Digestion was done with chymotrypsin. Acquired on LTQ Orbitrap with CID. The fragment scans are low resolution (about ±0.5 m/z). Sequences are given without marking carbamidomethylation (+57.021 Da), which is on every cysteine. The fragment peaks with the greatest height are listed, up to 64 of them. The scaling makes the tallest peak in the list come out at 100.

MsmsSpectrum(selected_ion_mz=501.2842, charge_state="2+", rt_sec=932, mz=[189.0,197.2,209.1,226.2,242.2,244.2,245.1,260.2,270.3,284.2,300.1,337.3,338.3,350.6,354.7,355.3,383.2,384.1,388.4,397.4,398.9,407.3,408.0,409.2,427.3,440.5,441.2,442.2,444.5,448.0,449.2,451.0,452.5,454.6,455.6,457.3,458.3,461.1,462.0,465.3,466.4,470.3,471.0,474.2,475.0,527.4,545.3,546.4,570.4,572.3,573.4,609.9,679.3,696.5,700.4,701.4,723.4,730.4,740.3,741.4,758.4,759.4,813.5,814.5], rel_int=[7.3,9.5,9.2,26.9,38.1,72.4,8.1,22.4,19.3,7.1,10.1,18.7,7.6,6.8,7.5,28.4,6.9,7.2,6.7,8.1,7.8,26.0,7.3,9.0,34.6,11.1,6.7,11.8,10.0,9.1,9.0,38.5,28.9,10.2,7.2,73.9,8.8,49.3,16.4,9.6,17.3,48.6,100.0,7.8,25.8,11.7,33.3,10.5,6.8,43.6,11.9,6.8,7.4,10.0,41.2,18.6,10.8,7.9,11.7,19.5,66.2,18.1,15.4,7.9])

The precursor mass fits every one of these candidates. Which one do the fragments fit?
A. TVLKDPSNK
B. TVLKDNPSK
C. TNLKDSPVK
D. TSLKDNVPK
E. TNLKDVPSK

Best fit: D

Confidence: 0.99
Annotation:
b2 189.0
y2-H2O 226.2
y2 244.2
b3-H2O 284.2
y6++ 350.6
y7++ 407.3
y8++ 451.0
y4 457.3
y4 iso1 458.3
b5 545.3
b5 iso1 546.4
y5 572.3
y5 iso1 573.4
y6 700.4
y6 iso1 701.4
a7 730.4
b7-H2O 740.3
b7-NH3 741.4
b7 758.4
b7 iso1 759.4
y7 813.5
y7 iso1 814.5